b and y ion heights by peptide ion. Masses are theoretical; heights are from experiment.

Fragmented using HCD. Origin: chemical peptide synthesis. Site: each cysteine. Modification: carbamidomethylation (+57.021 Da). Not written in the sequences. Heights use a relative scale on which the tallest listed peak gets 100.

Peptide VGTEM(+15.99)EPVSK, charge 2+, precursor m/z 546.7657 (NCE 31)
#1 m/z 147.113 (21) y1
#2 m/z 157.097 (26) b2
#3 m/z 234.145 (60) y2
#4 m/z 258.145 (15) b3
#5 m/z 333.213 (6) y3
#6 m/z 353.676 (5) y6^2+
#7 m/z 387.187 (3) b4
#8 m/z 418.197 (11) y7^2+
#9 m/z 430.266 (75) y4
#10 m/z 468.721 (39) y8^2+
#11 m/z 497.232 (11) y9^2+
#12 m/z 534.223 (2) b5
#13 m/z 559.309 (28) y5
#14 m/z 663.265 (8) b6
#15 m/z 706.344 (70) y6
#16 m/z 760.318 (6) b7
#17 m/z 835.387 (50) y7
#18 m/z 859.387 (6) b8
#19 m/z 936.434 (30) y8
#20 m/z 946.419 (3) b9
#21 m/z 993.456 (100) y9

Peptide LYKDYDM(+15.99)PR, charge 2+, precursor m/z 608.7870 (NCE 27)
#1 m/z 175.119 (2) y1
#2 m/z 272.172 (4) y2
#3 m/z 277.155 (14) b2
#4 m/z 405.250 (2) b3
#5 m/z 419.207 (19) y3
#6 m/z 470.713 (100) y7^2+
#7 m/z 520.277 (10) b4
#8 m/z 534.234 (8) y4
#9 m/z 552.245 (41) y8^2+
#10 m/z 683.340 (2) b5
#11 m/z 697.297 (21) y5
#12 m/z 798.367 (9) b6
#13 m/z 812.324 (61) y6
#14 m/z 940.419 (42) y7
#15 m/z 1103.483 (4) y8

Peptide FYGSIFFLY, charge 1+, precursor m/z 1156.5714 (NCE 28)
#1 m/z 182.081 (7) y1
#2 m/z 295.165 (28) y2
#3 m/z 311.139 (79) b2
#4 m/z 368.160 (79) b3
#5 m/z 455.193 (100) b4
#6 m/z 568.277 (77) b5
#7 m/z 589.302 (23) y4
#8 m/z 702.386 (5) y5
#9 m/z 715.345 (79) b6
#10 m/z 862.413 (56) b7
#11 m/z 975.497 (30) b8

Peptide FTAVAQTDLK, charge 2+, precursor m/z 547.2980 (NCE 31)
#1 m/z 147.113 (29) y1
#2 m/z 249.123 (39) b2
#3 m/z 260.197 (22) y2
#4 m/z 320.160 (14) b3
#5 m/z 338.187 (2) y6^2+
#6 m/z 375.224 (6) y3
#7 m/z 419.229 (5) b4
#8 m/z 423.240 (2) y8^2+
#9 m/z 476.271 (13) y4
#10 m/z 604.330 (16) y5
#11 m/z 675.367 (87) y6
#12 m/z 774.436 (46) y7
#13 m/z 845.473 (100) y8
#14 m/z 946.520 (18) y9

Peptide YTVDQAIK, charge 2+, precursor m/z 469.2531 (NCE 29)
#1 m/z 147.113 (12) y1
#2 m/z 260.197 (11) y2
#3 m/z 265.118 (26) b2
#4 m/z 331.234 (9) y3
#5 m/z 337.198 (2) y6^2+
#6 m/z 459.293 (19) y4
#7 m/z 479.214 (1) b4
#8 m/z 574.320 (39) y5
#9 m/z 673.388 (100) y6
#10 m/z 774.436 (67) y7

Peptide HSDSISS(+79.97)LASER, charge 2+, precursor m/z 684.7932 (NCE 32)
#1 m/z 175.119 (63) y1
#2 m/z 225.098 (100) b2
#3 m/z 340.125 (27) b3
#4 m/z 391.194 (15) y3
#5 m/z 427.157 (13) b4
#6 m/z 462.231 (13) y4
#7 m/z 575.315 (11) y5
#8 m/z 829.345 (15) y7
#9 m/z 1231.520 (18) y11

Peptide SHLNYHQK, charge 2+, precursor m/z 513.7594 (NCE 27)
#1 m/z 147.113 (8) y1
#2 m/z 225.098 (100) b2
#3 m/z 275.171 (14) y2
#4 m/z 338.182 (26) b3
#5 m/z 376.677 (5) b6^2+
#6 m/z 412.230 (10) y3
#7 m/z 440.707 (25) b7^2+
#8 m/z 452.225 (7) b4
#9 m/z 470.243 (36) y7^2+
#10 m/z 575.294 (9) y4
#11 m/z 615.289 (10) b5
#12 m/z 689.337 (38) y5
#13 m/z 752.347 (20) b6
#14 m/z 802.421 (90) y6
#15 m/z 880.406 (9) b7

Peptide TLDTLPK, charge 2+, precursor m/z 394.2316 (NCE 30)
#1 m/z 147.113 (11) y1
#2 m/z 215.139 (13) b2
#3 m/z 244.166 (100) y2
#4 m/z 330.166 (7) b3
#5 m/z 357.250 (7) y3
#6 m/z 458.297 (11) y4
#7 m/z 573.324 (53) y5
#8 m/z 686.408 (13) y6

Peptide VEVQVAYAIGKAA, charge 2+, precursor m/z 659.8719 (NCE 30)
#1 m/z 161.092 (7) y2
#2 m/z 229.118 (100) b2
#3 m/z 289.187 (7) y3
#4 m/z 328.187 (19) b3
#5 m/z 346.208 (37) y4
#6 m/z 456.245 (27) b4
#7 m/z 459.293 (15) y5
#8 m/z 530.330 (16) y6
#9 m/z 555.314 (8) b5
#10 m/z 610.338 (3) y12^2+
#11 m/z 626.351 (6) b6
#12 m/z 693.393 (22) y7
#13 m/z 764.430 (37) y8
#14 m/z 860.451 (3) b8
#15 m/z 863.499 (32) y9
#16 m/z 973.535 (5) b9
#17 m/z 991.557 (19) y10
#18 m/z 1090.625 (16) y11
#19 m/z 1219.668 (4) y12